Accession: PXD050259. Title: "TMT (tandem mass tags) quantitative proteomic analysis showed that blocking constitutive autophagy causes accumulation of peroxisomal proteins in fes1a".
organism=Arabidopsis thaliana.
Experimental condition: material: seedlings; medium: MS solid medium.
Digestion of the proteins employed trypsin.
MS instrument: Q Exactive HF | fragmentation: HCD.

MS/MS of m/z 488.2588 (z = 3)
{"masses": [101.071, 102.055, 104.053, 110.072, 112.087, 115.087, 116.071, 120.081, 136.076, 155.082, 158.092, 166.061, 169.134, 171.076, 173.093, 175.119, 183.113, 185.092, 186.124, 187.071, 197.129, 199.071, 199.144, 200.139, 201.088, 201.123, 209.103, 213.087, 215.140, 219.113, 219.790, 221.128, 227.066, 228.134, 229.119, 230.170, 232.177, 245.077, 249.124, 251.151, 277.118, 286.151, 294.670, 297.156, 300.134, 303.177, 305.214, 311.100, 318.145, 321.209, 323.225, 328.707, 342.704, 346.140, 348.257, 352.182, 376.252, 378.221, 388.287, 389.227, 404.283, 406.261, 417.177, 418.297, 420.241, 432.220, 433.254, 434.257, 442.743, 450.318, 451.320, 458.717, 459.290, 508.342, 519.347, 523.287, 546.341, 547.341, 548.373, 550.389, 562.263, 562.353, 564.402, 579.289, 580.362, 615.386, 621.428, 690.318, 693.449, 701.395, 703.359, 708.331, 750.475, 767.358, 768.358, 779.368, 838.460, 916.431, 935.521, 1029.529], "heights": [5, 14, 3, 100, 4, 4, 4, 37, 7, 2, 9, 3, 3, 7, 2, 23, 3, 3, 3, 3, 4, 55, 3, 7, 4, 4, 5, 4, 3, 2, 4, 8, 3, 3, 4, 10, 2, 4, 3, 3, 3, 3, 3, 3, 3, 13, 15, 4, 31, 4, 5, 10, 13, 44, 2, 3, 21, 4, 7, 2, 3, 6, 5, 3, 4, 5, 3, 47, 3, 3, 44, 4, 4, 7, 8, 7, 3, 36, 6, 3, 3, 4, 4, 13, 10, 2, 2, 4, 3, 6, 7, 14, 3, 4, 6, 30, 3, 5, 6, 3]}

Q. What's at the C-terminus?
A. That is arginine (R).

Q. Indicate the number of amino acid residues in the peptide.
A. 10 residues in total.

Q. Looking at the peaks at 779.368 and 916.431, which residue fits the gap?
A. Measured gap 137.063 versus residue mass 137.059: a match to histidine (H).

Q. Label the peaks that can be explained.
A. 102.055 is E immonium, 110.072 is H immonium, 112.087 is R-NH3 immonium, 120.081 is F immonium, 158.092 is y(1)-NH3, 173.093 is int AE-CO, 175.119 is y(1), 187.071 is int EG, 201.088 is int AE, 209.103 is int HA, 249.124 is int EF-CO, 251.151 is int IH, 277.118 is int EF, 286.151 is y(3)-NH3, 303.177 is y(3), 305.214 is whole tag, 342.704 is b(3)++, 378.221 is b(4)++, 406.261 is a(1), 432.220 is y(4), 434.257 is b(1), 442.743 is b(5)++, 458.717 is y(8)++, 519.347 is a(2), 547.341 is b(2), 562.263 is y(5)-NH3, 579.289 is y(5), 690.318 is y(6)-H2O, 708.331 is y(6), 779.368 is y(7), 916.431 is y(8)

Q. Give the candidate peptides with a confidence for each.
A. [TMTpro]-EIHAEFEGAR [almost certain, 99%]

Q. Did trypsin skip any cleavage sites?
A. No site was missed.